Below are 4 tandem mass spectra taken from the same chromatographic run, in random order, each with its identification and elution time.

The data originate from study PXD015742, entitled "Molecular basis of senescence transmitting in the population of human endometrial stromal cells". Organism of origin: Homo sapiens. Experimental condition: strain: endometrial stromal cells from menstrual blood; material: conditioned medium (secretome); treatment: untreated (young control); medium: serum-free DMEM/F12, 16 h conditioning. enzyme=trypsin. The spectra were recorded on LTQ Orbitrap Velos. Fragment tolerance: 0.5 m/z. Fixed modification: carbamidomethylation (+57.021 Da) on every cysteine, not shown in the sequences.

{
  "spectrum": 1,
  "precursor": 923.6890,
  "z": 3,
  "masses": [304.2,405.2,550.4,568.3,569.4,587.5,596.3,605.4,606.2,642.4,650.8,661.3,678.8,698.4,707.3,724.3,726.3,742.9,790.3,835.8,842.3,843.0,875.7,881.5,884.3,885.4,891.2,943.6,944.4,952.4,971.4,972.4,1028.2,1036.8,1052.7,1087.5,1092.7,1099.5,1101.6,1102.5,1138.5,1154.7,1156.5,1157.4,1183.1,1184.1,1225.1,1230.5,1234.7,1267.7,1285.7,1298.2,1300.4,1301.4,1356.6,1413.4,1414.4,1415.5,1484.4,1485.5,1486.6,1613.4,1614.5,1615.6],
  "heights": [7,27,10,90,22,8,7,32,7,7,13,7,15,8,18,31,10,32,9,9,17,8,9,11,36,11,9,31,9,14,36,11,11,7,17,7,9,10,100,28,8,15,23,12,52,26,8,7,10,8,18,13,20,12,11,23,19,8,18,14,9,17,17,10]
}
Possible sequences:
#1 EPGCGCCM[+15.9949]TCALAEGQSCGVYTER | secure
Interpreted peaks: 304.2 y2, 405.2 y3, 550.4 y9++ or y4-H2O, 568.3 y4, 569.4 y4 13C, 650.8 b11++, 661.3 b6, 678.8 y12++, 698.4 b12-H2O++, 707.3 b12++ or y6-NH3, 724.3 y6, 726.3 y13-H2O++, 742.9 b13++, 835.8 b15++, 884.3 y7, 885.4 y7 13C, 943.6 b17++, 971.4 y8, 972.4 y8 13C, 1099.5 y9, 1101.6 b20++, 1138.5 y10-H2O, 1156.5 y10, 1157.4 y10 13C, 1183.1 b21++, 1267.7 y11-H2O, 1285.7 y11, 1298.2 b23++, 1300.4 b11, 1301.4 b11 13C, 1356.6 y12, 1413.4 b12, 1414.4 b12 13C, 1484.4 b13, 1485.5 b13 13C, 1613.4 b14, 1614.5 b14 13C
Retention time: 32.2 min

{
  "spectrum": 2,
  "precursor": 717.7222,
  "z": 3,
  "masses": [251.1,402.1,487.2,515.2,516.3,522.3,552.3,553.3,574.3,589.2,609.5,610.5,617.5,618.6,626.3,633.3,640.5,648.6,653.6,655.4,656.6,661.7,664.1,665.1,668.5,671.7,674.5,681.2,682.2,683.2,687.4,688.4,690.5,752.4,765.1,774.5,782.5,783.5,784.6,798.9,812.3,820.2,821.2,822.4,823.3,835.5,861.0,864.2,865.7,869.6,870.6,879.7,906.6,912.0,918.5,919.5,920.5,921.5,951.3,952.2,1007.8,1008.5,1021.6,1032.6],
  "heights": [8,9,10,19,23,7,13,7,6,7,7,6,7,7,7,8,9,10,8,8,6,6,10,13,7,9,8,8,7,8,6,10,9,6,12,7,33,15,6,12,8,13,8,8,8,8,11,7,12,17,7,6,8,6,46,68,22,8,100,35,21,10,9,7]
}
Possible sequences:
#1 HLYVLVNLCEKPYPLHR | secure
Interpreted peaks: 251.1 b2, 522.3 y4, 626.3 b5, 782.5 y6, 783.5 y6 13C, 820.2 y13++, 822.4 b7-NH3, 864.2 b14++, 869.6 y14++, 951.3 y15++, 1007.8 y16++
Retention time: 39.6 min

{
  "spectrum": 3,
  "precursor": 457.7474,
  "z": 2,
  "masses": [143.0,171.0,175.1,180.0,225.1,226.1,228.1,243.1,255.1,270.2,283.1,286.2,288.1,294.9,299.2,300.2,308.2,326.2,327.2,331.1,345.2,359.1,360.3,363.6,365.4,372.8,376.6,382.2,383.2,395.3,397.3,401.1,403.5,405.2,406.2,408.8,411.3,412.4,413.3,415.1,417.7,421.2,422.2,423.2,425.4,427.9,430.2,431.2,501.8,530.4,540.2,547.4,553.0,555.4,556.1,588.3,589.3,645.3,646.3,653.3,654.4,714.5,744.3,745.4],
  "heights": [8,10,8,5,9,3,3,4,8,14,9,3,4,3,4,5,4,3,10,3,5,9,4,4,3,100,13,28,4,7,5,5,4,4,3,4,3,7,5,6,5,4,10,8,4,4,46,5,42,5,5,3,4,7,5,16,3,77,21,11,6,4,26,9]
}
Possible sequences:
#1 GIVGMPGQR | secure
Interpreted peaks: 171.0 b2, 175.1 y1, 270.2 b3, 286.2 y2-NH3, 299.2 a4, 327.2 b4, 372.8 y7++, 430.2 a5, 588.3 y5, 589.3 y5 13C, 645.3 y6, 646.3 y6 13C, 744.3 y7, 745.4 y7 13C
Retention time: 29.5 min

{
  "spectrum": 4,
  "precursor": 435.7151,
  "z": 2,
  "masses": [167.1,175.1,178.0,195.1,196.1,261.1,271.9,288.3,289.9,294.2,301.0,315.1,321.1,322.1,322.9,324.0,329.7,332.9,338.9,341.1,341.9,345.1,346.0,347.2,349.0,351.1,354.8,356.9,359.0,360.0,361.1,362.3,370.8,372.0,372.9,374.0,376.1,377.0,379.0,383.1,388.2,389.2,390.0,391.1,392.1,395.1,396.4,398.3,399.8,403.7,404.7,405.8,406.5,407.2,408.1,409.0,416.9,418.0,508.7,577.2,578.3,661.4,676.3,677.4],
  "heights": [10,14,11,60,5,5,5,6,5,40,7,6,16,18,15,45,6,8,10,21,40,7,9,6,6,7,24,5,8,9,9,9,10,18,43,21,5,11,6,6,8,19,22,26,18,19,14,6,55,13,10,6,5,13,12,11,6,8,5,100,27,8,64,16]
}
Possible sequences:
#1 GHVWTDR | secure
Interpreted peaks: 167.1 a2, 175.1 y1, 195.1 b2, 294.2 b3, 391.1 y3, 407.2 y6++, 577.2 y4, 578.3 y4 13C, 676.3 y5, 677.4 y5 13C
Retention time: 19.2 min